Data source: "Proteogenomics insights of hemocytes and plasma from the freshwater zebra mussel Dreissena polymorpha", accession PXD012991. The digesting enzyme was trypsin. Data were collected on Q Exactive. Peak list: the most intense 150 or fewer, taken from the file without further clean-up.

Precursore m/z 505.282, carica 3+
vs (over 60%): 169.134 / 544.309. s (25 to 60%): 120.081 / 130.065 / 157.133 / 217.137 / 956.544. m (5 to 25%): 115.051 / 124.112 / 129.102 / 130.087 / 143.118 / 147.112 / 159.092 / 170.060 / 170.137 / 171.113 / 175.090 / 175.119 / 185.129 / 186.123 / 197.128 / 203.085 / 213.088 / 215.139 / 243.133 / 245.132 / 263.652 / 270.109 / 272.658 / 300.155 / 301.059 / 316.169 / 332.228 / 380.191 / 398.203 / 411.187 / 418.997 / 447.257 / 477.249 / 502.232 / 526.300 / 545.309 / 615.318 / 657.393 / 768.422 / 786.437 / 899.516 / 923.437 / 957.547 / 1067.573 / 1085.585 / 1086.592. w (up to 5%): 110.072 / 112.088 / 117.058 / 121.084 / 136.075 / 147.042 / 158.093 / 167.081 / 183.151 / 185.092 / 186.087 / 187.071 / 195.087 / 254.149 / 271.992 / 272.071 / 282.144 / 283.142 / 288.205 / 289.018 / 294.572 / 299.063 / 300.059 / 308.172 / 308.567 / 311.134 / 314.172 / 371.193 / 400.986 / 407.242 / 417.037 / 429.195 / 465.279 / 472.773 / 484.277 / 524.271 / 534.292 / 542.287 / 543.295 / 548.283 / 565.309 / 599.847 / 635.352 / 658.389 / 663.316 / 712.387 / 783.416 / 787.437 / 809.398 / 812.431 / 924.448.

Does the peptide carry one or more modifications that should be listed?
No, nothing to report.

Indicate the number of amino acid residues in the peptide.
The peptide has 14 residues.

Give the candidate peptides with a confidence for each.
- LMAIEGLELPDGKK	secure

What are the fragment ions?
y1-H2O 129.102; y1-NH3 130.087; y1 147.112; a2 217.137; b2 245.132; y5-H2O(2+) 263.652; internal-PDG 270.109; y5(2+) 272.658; internal-IEG-H2O 282.144; internal-IEG 300.155; internal-AIE 314.172; b3 316.169; y3 332.228; internal-AIEG 371.193; internal-PDGK 398.203; internal-EGLE 429.195; y4 447.257; y5-H2O 526.300; y10-H2O(2+) 534.292; y10(2+) 543.295; y5 544.309; y5 13C 545.309; y11(2+) 599.847; b6 615.318; y12(2+) 635.352; y6 657.393; y7-H2O 768.422; y7 786.437; y7 13C 787.437; y8 899.516; y9 956.544; y9 13C 957.547; b10 1067.573; y10 1085.585; y10 13C 1086.592

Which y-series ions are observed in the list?
y1, y3, y4, y5, y6, y7, y8, y9, y10, y11 and y12.

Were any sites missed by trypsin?
1 missed, following K13.

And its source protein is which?
Endonuclease/exonuclease/phosphatase domain-containing protein (DPMN_046475, A0A9D4D6V4), residues 933 to 946.

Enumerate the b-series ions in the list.
b2, b3, b6 and b10.